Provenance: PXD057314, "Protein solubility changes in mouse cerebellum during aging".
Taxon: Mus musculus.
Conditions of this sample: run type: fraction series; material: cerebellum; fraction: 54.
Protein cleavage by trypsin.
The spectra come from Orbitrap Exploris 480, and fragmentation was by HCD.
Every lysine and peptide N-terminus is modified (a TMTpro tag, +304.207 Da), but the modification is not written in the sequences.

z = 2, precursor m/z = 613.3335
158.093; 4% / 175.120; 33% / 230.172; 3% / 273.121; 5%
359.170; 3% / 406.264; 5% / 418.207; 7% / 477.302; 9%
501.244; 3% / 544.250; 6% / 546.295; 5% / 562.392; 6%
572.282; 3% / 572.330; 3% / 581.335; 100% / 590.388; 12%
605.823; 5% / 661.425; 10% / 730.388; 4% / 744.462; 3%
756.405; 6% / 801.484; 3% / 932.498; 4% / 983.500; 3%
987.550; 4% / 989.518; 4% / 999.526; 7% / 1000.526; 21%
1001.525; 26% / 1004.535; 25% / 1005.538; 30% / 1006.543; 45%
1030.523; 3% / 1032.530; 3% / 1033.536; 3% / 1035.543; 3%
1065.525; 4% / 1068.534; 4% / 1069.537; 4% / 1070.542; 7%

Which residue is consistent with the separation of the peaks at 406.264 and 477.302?
For a gap of 71.038, the match is alanine (A), with residue mass 71.037.

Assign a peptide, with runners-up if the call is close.
TALAM[+15.9949]GADR - firm, 99%

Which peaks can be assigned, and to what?
y1 = 175.120, y4 = 418.207, b1 = 406.264, b2 = 477.302, b3 = 590.388, b4 = 661.425, y1-17 = 158.093, y2-17 = 273.121, y5-64 = 501.244, y6-64 = 572.282, y8-64 = 756.405, b5-64 = 744.462, b6-64 = 801.484, b8-64 = 987.550, b8-18 = 1033.536, a3 = 562.392, parent-64^2+ = 581.335